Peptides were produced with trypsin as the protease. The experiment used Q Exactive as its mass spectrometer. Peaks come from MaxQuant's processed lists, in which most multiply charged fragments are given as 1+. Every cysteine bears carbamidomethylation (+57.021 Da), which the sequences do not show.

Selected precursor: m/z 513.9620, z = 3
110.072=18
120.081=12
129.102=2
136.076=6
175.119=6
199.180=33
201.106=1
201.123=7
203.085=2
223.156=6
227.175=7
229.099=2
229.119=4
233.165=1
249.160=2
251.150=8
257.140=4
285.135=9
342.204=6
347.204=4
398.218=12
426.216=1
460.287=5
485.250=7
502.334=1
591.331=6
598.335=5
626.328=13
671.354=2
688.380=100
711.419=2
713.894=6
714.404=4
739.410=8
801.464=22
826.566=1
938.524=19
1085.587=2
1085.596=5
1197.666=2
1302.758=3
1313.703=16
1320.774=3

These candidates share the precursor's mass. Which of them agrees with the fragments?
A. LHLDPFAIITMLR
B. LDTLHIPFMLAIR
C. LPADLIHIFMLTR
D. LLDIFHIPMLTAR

Answer: D

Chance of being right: 0.99
Matched peaks:
175.119	y(1)
347.204	y(3)
460.287	y(4)
591.331	y(5)
688.380	y(6)
801.464	y(7)
938.524	y(8)
1085.596	y(9)
1313.703	y(11)
713.894	y(12)^2
227.175	b(2)
342.204	b(3)
739.410	b(6)
671.354	y(6)-NH3
199.180	a(2)
711.419	a(6)
201.106	int(PM-CO)
201.123	int(LD-CO)
223.156	int(HI-CO)
229.099	int(PM)
229.119	int(LD)
251.150	int(HI)
257.140	int(FH-CO)
285.135	int(FH)
398.218	int(IFH)
110.072	immonium H
120.081	immonium F